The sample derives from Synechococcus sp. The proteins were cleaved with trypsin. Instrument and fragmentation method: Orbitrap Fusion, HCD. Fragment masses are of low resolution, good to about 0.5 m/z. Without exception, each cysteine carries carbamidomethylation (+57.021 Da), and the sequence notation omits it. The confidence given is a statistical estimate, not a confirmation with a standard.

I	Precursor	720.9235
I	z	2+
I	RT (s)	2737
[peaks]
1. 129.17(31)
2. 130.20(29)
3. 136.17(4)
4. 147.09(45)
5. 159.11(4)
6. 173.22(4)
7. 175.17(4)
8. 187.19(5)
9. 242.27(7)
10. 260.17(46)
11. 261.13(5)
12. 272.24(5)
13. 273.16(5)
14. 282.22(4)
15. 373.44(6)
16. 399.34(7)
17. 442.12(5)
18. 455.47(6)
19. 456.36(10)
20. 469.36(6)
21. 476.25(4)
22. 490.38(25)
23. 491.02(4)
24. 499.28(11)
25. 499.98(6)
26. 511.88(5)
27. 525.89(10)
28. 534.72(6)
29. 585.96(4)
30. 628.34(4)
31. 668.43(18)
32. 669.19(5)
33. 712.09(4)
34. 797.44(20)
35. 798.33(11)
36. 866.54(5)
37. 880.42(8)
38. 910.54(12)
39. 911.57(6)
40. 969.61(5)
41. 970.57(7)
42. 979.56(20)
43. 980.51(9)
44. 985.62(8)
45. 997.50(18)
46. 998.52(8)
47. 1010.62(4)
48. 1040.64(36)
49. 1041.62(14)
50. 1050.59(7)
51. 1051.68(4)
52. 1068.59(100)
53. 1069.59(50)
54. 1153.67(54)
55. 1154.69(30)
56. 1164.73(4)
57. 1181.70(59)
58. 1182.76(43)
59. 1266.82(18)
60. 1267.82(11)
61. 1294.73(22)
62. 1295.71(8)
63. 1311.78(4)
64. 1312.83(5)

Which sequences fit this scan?
1) VSIRPDEISAILK (99%)

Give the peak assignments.
ion	m/z
y1-H2O	129.17
y1	147.09
a2	159.11
b2	187.19
y2-H2O	242.27
y2	260.17
a3	272.24
b3-H2O	282.22
y3	373.44
b4	456.36
b9-H2O++	490.38
b9++	499.28
b10-H2O++	525.89
b6	668.43
precursor-H2O++	712.09
b7	797.44
b7 M+1	798.33
b8	910.54
b8 M+1	911.57
a9	969.61
b9-H2O	979.56
y9	985.62
b9	997.50
b9 M+1	998.52
a10	1040.64
b10-H2O	1050.59
b10	1068.59
b10 M+1	1069.59
a11	1153.67
b11-NH3	1164.73
b11	1181.70
b11 M+1	1182.76
a12	1266.82
b12	1294.73
b12 M+1	1295.71

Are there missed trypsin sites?
Zero missed sites.

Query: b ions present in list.
b2, b4, b6, b7, b8, b9, b10, b11 and b12.

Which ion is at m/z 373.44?
The m/z 373.44 peak is y3, meaning the last 3 residues (ILK), charge 1+.